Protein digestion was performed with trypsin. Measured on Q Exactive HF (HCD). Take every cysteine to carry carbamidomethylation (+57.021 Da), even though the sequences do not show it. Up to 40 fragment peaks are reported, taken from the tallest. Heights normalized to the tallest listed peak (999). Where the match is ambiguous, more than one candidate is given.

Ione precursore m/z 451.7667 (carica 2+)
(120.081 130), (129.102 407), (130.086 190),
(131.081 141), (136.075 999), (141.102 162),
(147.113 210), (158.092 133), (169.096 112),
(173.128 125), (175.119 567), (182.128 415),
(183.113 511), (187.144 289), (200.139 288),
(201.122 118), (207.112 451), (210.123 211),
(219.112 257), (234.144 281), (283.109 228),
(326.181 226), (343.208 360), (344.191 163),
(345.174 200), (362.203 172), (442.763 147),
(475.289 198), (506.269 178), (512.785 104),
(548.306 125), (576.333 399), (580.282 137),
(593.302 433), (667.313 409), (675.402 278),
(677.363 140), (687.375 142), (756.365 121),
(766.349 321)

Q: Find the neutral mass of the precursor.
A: The value is 901.519 Da, the product of (m/z − 1.00728) and 2.

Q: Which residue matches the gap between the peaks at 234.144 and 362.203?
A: The match is glutamine (Q): gap 128.059, residue mass 128.059.

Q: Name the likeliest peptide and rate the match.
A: QVVTLQSK
Match confidence: very high

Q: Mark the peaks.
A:
- y1-H2O+, 129.102
- y5+, 576.333
- a2+, 200.139
- y2+, 234.144
- y6+, 675.402
- b2-H2O+, 210.123
- y1+, 147.113
- y3-NH3+, 345.174
- y4+, 475.289
- y1-NH3+, 130.086
- y3+, 362.203
- y3-H2O+, 344.191
- precursor-H2O++, 442.763
Probable second peptide in the scan: M(ox)YSYPAR, charge 2, m/z 452.20; its peaks: y1+ 175.119, y3+ 343.208, y4+ 506.269, y5+ 593.302, y6+ 756.365